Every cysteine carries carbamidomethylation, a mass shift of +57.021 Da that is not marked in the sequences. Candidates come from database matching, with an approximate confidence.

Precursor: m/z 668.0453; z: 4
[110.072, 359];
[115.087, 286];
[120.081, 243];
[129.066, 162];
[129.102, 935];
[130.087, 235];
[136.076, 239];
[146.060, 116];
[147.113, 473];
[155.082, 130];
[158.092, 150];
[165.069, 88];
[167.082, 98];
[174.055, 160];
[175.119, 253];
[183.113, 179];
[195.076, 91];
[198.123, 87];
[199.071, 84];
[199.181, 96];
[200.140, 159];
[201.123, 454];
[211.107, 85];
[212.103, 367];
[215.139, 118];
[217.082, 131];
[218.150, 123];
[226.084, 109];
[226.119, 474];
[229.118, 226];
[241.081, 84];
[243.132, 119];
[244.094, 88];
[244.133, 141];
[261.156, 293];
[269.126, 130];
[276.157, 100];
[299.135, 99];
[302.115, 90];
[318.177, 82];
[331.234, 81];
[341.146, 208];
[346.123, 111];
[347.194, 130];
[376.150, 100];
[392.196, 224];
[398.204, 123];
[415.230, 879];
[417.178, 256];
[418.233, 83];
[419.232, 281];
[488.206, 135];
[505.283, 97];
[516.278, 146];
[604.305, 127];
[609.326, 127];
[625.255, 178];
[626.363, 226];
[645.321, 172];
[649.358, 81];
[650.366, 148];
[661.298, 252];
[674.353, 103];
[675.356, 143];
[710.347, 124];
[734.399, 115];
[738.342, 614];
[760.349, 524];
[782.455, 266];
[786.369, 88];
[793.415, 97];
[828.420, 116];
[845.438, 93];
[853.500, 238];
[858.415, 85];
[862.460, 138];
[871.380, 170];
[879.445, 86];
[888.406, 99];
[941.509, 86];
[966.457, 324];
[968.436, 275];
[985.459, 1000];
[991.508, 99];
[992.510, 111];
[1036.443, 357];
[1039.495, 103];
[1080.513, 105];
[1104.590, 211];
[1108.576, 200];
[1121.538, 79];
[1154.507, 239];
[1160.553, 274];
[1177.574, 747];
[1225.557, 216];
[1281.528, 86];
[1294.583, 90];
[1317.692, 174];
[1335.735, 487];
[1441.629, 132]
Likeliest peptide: DKEDHLPGFDASEENPQDETPGNK - 99%
Modified residues: none | Share of listed intensity explained: 43% | Backbone bonds with an ion: 14 of 23 | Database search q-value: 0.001 | Protein match: RNA helicase (LOC118268544, A0A9R0F6Q9) | Residues: 5-28 | Observed mass: 2668.152 Da | Residues the ladder does not order: D1-H5, P7-D10, S12-E13, E14-N15
Peak assignments: 147.113 y1, 261.156 y2, 318.177 y3, 415.230 y4, 516.278 y5, 645.321 y6, 760.349 y7, 888.406 y8, 985.459 y9, 625.255 b5, 738.342 b6, 1154.507 b10, 1225.557 b11, 1441.629 b13, 129.102 y1-H2O, 130.087 y1-NH3, 398.204 y4-NH3, 871.380 y8-NH3, 968.436 y9-NH3, 226.119 b2-H2O, 1294.583 b12-H2O, 710.347 a6, 269.126 internal-PGN, 341.146 internal-ENP, 346.123 internal-SEE, 417.178 internal-PGFD, 110.072 immonium H, 120.081 immonium F

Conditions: Species in the dataset: Spodoptera frugiperda and Trichoplusia ni. Experimental condition: strain: Sf21; material: cells; extract: tryptic peptides, high pH reversed-phase prefractionated; method: MaxQuant Andromeda peak list, HCD FTMS. The digesting enzyme was trypsin. Note that fragments of known charge are reported as if singly charged.